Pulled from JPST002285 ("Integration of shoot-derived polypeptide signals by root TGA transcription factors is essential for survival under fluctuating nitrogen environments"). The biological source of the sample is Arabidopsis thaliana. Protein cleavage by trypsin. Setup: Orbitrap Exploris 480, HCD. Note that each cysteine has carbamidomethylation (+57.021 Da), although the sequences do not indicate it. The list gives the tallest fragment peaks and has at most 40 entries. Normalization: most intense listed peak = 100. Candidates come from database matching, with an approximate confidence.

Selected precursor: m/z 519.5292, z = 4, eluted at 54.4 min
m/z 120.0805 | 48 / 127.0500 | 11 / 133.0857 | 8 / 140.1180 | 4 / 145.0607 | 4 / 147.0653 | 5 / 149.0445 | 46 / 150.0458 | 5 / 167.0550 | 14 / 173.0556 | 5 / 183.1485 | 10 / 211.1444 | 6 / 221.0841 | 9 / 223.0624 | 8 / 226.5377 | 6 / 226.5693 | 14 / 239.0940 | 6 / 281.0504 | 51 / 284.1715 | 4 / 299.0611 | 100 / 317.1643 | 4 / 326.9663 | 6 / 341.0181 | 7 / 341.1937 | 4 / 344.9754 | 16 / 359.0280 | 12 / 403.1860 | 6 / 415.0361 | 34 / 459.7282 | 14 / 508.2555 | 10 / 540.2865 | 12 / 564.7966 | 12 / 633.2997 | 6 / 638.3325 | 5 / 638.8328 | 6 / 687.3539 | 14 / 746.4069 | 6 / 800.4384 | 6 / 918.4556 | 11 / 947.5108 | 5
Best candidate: GDGGGRPHALPIFLFAQGHK 0.99
Modifications: none
Formula: C95H143N29O24
Monoisotopic mass: 2074.0861 Da
Precursor mass error: +0.8 ppm
Order not shown by the fragments: G1-D2, G3-A9, A16-Q17, H19-K20
Fragment matches: 120.08 -> F immonium | 145.06 -> a2 | 173.06 -> b2 | 284.17 -> y2 | 341.19 -> y3 | 403.19 -> b9^2 | 459.73 -> b10^2 | 508.26 -> b11^2 | 540.29 -> y5 | 564.80 -> b12^2 | 638.33 -> b13^2 | 638.83 -> b13^2 isotope | 687.35 -> y6 | 800.44 -> y7 | 918.46 -> b10 | 947.51 -> y8